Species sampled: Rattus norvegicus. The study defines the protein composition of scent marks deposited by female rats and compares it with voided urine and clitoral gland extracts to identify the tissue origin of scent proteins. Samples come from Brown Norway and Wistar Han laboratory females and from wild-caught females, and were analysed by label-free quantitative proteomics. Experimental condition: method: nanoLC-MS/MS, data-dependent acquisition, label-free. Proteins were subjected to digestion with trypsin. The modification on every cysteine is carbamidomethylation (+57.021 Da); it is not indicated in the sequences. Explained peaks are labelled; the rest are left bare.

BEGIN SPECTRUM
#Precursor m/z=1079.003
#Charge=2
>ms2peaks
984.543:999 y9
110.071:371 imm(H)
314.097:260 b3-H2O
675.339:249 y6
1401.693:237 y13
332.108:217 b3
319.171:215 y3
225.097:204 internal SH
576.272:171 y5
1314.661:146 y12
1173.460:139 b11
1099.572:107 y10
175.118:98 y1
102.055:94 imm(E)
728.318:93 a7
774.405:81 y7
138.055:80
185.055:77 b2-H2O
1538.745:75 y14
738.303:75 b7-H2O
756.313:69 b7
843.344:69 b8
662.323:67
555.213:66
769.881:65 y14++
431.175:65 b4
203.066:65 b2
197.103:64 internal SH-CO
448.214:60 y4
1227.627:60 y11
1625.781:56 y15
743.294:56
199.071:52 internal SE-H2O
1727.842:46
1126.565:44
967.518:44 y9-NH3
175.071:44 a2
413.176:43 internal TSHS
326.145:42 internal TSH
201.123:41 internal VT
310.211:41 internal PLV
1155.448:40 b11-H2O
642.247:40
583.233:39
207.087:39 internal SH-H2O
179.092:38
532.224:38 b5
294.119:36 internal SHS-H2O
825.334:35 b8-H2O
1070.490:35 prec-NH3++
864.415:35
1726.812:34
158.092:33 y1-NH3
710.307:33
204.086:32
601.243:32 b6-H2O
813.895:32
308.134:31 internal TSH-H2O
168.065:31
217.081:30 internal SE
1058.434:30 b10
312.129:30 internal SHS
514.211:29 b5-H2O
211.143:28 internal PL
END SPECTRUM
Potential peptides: {"DSEVTSHSSQDPLVVQEGSR": "confident, 99%"}
Mods: none; Chemical formula: C87H141N27O37; Explained intensity: 89%; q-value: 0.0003; From protein: Plasma protease C1 inhibitor (Serping1, Q6P734); Position in protein: 23-42; Organism: Rattus norvegicus; Precursor neutral mass: 2155.991 Da